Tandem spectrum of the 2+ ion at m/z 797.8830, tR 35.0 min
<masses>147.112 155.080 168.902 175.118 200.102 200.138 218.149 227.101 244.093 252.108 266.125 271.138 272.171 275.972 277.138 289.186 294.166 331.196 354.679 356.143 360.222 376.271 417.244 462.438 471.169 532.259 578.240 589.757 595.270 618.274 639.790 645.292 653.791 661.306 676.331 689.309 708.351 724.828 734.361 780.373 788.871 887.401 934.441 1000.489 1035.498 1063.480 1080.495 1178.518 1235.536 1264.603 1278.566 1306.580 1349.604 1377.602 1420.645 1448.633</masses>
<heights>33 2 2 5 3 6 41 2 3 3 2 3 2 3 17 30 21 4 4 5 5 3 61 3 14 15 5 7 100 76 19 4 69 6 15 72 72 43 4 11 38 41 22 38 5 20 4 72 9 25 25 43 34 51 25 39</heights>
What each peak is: 147.112 y1 +K; 218.149 y2 +A; 289.186 y3 +A; 360.222 y4 +A; 417.244 y5 +G; 661.306 y7 +ED; 887.401 y9 +PE; 1000.489 y10 +L; 294.166 b2 +HR; 595.270 b4 +WD; 708.351 b5 +L; 934.441 b7 +PE; 1063.480 b8 +E; 1178.518 b9 +D; 589.757 b9 2+; 1235.536 b10 +G; 618.274 b10 2+; 1306.580 b11 +A; 653.791 b11 2+; 1377.602 b12 +A; 689.309 b12 2+; 1448.633 b13 +A; 724.828 b13 2+; 200.138 y2-H2O; 277.138 b2-NH3; 578.240 b4-NH3; 1035.498 a8; 1420.645 a13; 788.871 precursor-H2O 2+; 200.102 GAA internal; 227.101 PE internal; 244.093 DGA internal; 271.138 GAAA internal; 356.143 PEE internal; 471.169 PEED internal
Rank 1: HRWDLPEEDGAAAK
Confidence in the match: almost certain
Elemental formula: C69H103N21O23; Calculated monoisotopic mass: 1593.7536 Da; Error: -1.3 ppm; Precursor neutral mass: 1593.751 Da

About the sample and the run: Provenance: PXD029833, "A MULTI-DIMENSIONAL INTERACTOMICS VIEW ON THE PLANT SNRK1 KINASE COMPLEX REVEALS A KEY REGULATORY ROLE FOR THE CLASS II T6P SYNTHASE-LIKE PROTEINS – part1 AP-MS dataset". Organism: Arabidopsis thaliana. The digestion used trypsin.